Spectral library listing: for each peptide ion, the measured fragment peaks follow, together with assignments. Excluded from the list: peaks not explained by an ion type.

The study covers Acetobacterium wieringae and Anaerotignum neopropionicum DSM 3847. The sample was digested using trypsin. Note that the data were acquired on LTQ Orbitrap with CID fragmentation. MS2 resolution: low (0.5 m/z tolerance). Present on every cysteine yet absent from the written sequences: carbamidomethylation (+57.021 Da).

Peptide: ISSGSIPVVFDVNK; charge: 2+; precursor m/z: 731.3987
475.45 : 45 y4 / 545.27 : 125 b6 / 622.46 : 215 y5 / 713.37 : 279 a8 / 917.57 : 1000 y8 /
1117.59 : 22 y10
Posterior probability: 99%